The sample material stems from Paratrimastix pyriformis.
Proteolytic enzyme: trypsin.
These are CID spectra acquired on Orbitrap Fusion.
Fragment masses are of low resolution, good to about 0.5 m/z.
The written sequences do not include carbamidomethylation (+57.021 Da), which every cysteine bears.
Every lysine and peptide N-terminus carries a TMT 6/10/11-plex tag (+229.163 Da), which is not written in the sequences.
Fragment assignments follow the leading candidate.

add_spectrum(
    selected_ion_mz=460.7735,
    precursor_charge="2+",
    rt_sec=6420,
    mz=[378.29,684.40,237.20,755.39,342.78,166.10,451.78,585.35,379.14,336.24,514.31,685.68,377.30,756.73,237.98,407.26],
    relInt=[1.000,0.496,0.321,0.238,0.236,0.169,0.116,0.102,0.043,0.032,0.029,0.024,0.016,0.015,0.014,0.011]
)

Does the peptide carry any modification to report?
No, nothing to report.

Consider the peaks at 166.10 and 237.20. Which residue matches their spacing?
The gap is 71.10, which matches alanine (A), residue mass 71.04.

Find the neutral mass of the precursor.
In daltons, 919.532, from (m/z − 1.00728) × 2.

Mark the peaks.
166.10 -> y1 | 237.20 -> y2 | 336.24 -> y3 | 407.26 -> y4 | 514.31 -> b3 | 585.35 -> b4 | 684.40 -> b5 | 755.39 -> b6 | 451.78 -> p-H2O²⁺

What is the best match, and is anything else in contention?
NAVAVAF (99%)

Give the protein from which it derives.
40S ribosomal protein S16-1 (PAPYR_5594, A0ABQ8UHB8), residues 16 to 22.

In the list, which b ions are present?
b3, b4, b5 and b6.

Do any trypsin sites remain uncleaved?
The peptide contains none.